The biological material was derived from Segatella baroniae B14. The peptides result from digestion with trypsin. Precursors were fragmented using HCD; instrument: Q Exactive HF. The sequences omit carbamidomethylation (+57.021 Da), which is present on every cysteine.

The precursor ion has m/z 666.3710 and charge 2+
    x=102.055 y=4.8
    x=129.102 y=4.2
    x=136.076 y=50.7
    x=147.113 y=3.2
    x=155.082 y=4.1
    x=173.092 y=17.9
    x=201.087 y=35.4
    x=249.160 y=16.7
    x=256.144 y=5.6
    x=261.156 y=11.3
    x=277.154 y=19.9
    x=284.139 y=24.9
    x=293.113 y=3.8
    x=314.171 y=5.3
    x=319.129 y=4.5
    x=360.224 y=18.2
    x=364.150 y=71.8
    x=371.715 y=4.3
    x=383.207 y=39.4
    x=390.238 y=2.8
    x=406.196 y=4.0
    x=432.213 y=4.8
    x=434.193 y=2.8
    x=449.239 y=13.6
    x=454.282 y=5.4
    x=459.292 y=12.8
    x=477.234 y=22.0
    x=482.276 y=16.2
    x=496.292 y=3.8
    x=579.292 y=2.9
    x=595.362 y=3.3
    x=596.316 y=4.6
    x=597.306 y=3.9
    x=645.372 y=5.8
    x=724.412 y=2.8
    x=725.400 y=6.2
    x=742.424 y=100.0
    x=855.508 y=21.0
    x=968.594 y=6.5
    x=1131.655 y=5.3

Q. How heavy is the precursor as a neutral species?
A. The m/z less the proton mass (1.00728), all multiplied by 2, is 1330.727 Da.

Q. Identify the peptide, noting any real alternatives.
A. AEYLIPWVVNK (near certain)

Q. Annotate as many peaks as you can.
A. {"102.055": "immonium E", "129.102": "y1-18", "136.076": "immonium Y", "147.113": "y1", "173.092": "a2", "201.087": "b2", "249.160": "int(YL-28)", "256.144": "int(PW-28)", "261.156": "y2", "277.154": "int(YL)", "284.139": "int(PW)", "293.113": "int(EY)", "360.224": "y3", "364.150": "b3", "371.715": "y6(2+)", "383.207": "int(PWV)", "390.238": "int(YLI)", "406.196": "int(EYL)", "449.239": "a4", "459.292": "y4", "477.234": "b4", "482.276": "int(PWVV)", "496.292": "int(IPWV)", "596.316": "int(PWVVN)", "645.372": "y5", "725.400": "y6-17", "742.424": "y6", "855.508": "y7", "968.594": "y8", "1131.655": "y9"}